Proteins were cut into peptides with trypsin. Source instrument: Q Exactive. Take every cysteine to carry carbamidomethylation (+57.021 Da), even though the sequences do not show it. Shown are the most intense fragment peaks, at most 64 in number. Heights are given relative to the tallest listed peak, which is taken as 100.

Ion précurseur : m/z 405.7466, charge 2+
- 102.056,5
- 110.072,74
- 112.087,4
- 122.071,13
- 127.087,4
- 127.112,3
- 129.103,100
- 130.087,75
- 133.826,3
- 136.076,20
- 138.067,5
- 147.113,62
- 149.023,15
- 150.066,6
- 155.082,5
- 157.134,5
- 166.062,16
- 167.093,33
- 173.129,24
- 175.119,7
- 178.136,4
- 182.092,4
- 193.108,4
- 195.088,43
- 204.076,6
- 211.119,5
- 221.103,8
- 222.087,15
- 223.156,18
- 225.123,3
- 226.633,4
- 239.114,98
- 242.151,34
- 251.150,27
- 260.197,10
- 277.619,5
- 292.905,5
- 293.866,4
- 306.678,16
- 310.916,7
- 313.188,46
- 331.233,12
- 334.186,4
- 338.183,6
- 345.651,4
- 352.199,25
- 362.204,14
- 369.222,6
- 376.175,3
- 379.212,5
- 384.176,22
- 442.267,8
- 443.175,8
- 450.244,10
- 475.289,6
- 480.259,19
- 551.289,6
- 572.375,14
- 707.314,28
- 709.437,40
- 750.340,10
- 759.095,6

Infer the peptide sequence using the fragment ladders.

Precursor at m/z 405.7466 and 2+, hence neutral mass 809.479 Da.

y ladder, starting at 19.018 for water plus a proton, read from the C-terminus:
y1 147.113: +128.095 = K
y2 260.197: +113.084 = L/I
y3 331.233: +71.036 = A
y5 572.375: +241.142 = possibly L/I + Q (order not shown)
y6 709.437: +137.062 = H
Gap from the last y ion to MH+: 101.05 = T

b series, reading in from the N-terminus, initial value a proton (1.007):
b2 239.114: +238.107 = possibly H + T (order not shown)
b3 352.199: +113.085 = L/I
b4 480.259: +128.060 = Q
b5 551.289: +71.030 = A
Between the last b ion and the whole peptide (MH+ - H2O): 241.19 = possibly K + L/I (order not shown)

The matching peptide is THIQALK; 809.476 Da is its calculated mass. The mass differences alone cannot distinguish L from I.

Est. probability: 99%
Matched peaks: imm(H) at 110.072, y(1)-H2O at 129.103, y(1)-NH3 at 130.087, y(1) at 147.113, a(2) at 211.119, b(2)-H2O at 221.103, HI-CO internal at 223.156, b(2) at 239.114, IQ internal at 242.151, HI internal at 251.150, y(2) at 260.197, IQA internal at 313.188, y(3) at 331.233, b(3)-H2O at 334.186, b(3) at 352.199, HIQ internal at 379.212, y(4)-NH3 at 442.267, HIQA internal at 450.244, b(4) at 480.259, b(5) at 551.289, y(5) at 572.375, y(6) at 709.437